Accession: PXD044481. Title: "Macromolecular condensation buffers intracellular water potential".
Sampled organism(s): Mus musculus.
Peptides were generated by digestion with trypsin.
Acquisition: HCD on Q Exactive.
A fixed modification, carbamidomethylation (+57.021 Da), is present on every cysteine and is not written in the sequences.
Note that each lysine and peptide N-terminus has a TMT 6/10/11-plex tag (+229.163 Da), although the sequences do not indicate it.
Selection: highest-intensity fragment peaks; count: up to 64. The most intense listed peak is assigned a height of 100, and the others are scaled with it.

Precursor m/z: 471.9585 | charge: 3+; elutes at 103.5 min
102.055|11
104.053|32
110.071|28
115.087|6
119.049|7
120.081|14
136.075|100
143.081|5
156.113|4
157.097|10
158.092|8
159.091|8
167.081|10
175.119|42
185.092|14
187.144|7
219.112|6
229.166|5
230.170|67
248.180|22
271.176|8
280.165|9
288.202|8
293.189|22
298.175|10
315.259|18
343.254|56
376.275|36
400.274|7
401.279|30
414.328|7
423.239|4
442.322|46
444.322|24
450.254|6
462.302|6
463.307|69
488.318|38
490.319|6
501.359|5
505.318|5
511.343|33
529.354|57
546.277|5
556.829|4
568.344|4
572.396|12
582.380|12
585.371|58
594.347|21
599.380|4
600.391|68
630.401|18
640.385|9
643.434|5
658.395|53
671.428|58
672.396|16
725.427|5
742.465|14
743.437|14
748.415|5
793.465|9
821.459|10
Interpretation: LVSAAASPSLIR
Est. probability: 0.99
Elemental formula: C60[13C]4H113N16[15N]O18
Calculated monoisotopic mass: 1412.8554 Da
Error: -1.2 ppm
Cleavages seen: 10 of 11
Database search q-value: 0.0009
Protein's organism: Mus musculus
Annotated peaks: 600.391 -> b4+ | 230.170 -> whole tag | 585.371 -> y5+ | 671.428 -> b5+ | 529.354 -> b3+ | 343.254 -> b1+ | 442.322 -> b2+ | 175.119 -> y1+ | 488.318 -> y4+ | 511.343 -> b3-H2O+ | 293.189 -> y5++ | 315.259 -> a1+ | 672.396 -> y6+ | 742.465 -> b6+ | 185.092 -> internal SP | 743.437 -> y7+ | 572.396 -> a4+ | 582.380 -> b4-H2O+ | 298.175 -> internal PSL | 157.097 -> internal SP-CO | 167.081 -> internal SP-H2O | 280.165 -> internal PSL-H2O | 288.202 -> y2+ | 271.176 -> y2-NH3+ | 158.092 -> y1-NH3+ | 414.328 -> a2+ | 115.087 -> internal AA-CO | 501.359 -> a3+ | 143.081 -> internal AA | 643.434 -> a5+ | 725.427 -> y7-H2O+ | 568.344 -> y5-NH3+